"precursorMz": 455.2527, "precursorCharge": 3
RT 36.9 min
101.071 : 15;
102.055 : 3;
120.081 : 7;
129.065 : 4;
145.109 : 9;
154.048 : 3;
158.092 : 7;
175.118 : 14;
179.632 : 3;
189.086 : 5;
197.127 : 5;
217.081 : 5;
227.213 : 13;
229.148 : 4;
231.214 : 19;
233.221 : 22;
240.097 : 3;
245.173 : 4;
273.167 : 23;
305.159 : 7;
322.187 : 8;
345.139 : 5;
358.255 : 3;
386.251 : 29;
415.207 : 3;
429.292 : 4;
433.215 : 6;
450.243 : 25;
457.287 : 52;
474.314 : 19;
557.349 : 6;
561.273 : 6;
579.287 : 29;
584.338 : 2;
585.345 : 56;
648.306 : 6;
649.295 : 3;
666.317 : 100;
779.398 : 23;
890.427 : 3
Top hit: (+144.10)-QLAQISEQFR
Certainty: 0.99
Runners-up: none
Chemical formula: C57[13C]3H98N17[15N]O18
Calculated mass: 1362.7377 Da
Backbone bonds with an ion: 9 of 9
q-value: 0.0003
From protein: Bifunctional inhibitor/plant lipid transfer protein/seed storage helical domain-containing protein (LOC123150303, A0A3B6RB62)
Species: Triticum aestivum
Neutral mass: 1362.736 Da
Residues the ladder does not order: none
Fragment annotation: {"imm(Q)": 101.071, "imm(E)": 102.055, "imm(F)": 120.081, "tag ion": 145.109, "y1-NH3": 158.092, "y1": 175.118, "internal SE-CO": 189.086, "internal SE": 217.081, "a1": 245.173, "b1": 273.167, "y2-NH3": 305.159, "y2": 322.187, "internal SEQ": 345.139, "a2": 358.255, "b2": 386.251, "a3": 429.292, "y3-NH3": 433.215, "y3": 450.243, "b3": 457.287, "a4": 557.349, "y4-H2O": 561.273, "y4": 579.287, "b4": 585.345, "y5-H2O": 648.306, "y5-NH3": 649.295, "y5": 666.317, "y6": 779.398, "y7-NH3": 890.427}

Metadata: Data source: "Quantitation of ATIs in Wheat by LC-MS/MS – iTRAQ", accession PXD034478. The study's record names Triticum aestivum and Triticum turgidum subsp. durum. Flour extracted with 50% 1-propanol/Tris/DTT (total extractable protein), acetone precipitation, trypsin digestion, iTRAQ 4-plex labelling, high-pH RP fractionation into 12 fractions, nanoLC on PepMap C18 with Q Exactive HF DDA. Recorded for this sample: material: wholemeal flour (grain); extract: total extractable protein (50% 1-propanol, Tris-HCl, DTT), tryptic peptides; itraq mix: control cultivar (114, 116) and ATI-silenced line (115, 117). Proteolytic enzyme: trypsin. Instrument = Q Exactive HF.